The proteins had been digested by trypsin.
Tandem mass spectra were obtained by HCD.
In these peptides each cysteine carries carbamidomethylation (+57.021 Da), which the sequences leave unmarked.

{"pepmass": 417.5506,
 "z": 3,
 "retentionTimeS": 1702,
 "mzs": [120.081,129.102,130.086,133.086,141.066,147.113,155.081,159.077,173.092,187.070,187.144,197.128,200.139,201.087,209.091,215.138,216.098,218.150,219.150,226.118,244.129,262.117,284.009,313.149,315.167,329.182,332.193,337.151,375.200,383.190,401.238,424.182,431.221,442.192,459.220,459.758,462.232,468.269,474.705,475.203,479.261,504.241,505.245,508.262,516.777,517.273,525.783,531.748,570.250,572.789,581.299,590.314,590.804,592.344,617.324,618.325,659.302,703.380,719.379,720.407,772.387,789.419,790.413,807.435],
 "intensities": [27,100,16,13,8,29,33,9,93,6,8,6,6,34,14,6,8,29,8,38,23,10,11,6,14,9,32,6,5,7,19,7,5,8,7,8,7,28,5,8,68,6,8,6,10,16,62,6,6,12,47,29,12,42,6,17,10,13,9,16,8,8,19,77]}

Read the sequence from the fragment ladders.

The 3+ precursor ion, m/z 417.5506, has neutral mass 1249.630 Da.

y ladder, read from the C-terminal end, beginning with water plus a proton (19.018):
y1 147.113: +128.095 = K
y2 218.150: +71.037 = A
y3 332.193: +114.043 = N
y4 479.261: +147.068 = F
y5 592.344: +113.083 = L/I
y6 720.407: +128.063 = Q
y7 807.435: +87.028 = S
Beyond the last y ion, up to the whole peptide (MH+): 443.20 = a gap that this step does not resolve

b series | from N-terminus | start H+ (1.007):
b2 201.087: +200.080 = a gap that may be A + E (this step gives no order)
b 659.302: +458.215 = a gap that this step does not resolve
b 772.387: +113.085 = L/I

The complement of y 807.435 lies 243.12 from b 201.087: a gap that may be D + K, or R + S (this step gives no order)

Sequence with mass gaps: <gap 200.080><gap 243.12>SQLFNAK. Leu and Ile weigh the same, so both are written L.

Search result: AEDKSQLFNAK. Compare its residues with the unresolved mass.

200.080 = AE (calculated 200.080)
243.12 = DK (calculated 243.122)
Peptide mass: 1249.630 Da (calculated).

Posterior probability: 99%
Identified fragments:
129.10  y1-H2O
173.09  a2
807.44  y7
479.26  y4
525.78  y9²⁺
581.30  y10-H2O²⁺
592.34  y5
201.09  b2
332.19  y3
147.11  y1
218.15  y2
468.27  y8²⁺
120.08  imm F
244.13  int(DK)
790.41  y7-NH3
130.09  y1-NH3
720.41  y6
517.27  y9-NH3²⁺
315.17  y3-NH3
703.38  y6-NH3
516.78  y9-H2O²⁺
262.12  int(FN)
659.30  b6
329.18  int(SQL)
789.42  y7-H2O
216.10  int(SQ)
459.76  y8-NH3²⁺
772.39  b7
462.23  y4-NH3
459.22  int(DKSQ)
200.14  y2-H2O
375.20  int(LFN)